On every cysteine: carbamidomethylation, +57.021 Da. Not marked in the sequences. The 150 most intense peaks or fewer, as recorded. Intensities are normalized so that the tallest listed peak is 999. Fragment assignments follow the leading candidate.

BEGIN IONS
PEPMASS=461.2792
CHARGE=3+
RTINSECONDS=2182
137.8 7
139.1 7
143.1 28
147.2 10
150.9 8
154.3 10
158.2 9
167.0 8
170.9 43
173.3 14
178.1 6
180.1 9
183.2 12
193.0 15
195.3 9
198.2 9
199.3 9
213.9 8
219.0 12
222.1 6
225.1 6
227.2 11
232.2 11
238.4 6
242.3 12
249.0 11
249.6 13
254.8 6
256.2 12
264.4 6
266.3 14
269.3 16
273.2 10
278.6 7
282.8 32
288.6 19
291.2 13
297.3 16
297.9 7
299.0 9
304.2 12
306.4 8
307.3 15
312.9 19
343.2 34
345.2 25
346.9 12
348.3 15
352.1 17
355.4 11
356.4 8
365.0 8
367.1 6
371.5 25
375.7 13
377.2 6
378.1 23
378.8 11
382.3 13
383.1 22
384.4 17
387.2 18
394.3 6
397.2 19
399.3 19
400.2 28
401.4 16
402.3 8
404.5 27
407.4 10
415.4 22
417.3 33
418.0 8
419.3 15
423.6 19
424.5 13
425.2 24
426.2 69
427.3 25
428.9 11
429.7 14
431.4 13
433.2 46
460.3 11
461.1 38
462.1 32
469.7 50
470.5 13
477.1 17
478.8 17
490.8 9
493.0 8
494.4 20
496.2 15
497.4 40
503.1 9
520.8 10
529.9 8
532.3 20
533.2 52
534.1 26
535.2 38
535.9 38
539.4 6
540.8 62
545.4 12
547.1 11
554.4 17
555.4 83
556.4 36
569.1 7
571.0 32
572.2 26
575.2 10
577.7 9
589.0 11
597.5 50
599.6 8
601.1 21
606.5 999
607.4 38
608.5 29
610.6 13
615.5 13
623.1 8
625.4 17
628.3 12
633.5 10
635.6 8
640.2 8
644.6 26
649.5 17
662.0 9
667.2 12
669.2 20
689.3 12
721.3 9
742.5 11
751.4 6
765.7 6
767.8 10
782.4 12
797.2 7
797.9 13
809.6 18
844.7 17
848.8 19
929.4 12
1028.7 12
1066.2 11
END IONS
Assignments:
571.0 → y10 2+
606.5 → y11 2+
143.1 → a2
Proposed peptide: AVAALLTNPEVRK (0.90)
PTMs: none | Molecular formula: C61H108N18O18 | Error: +5.0 ppm | Intensity explained: 30% | Backbone bonds with an ion: 2 of 12 | Source protein: Cullin-associated NEDD8-dissociated protein 2 (Cand2, Q6ZQ73) | Organism: Mus musculus | Measured neutral mass: 1380.816 Da

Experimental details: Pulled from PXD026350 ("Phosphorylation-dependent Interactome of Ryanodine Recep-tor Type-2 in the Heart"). Taxonomy: Mus musculus. Sample details: material: heart ventricle lysate. Cleaved with trypsin. Recorded with CID fragmentation (instrument: LTQ Orbitrap Discovery). Expect fragment mass errors of up to 0.5 m/z.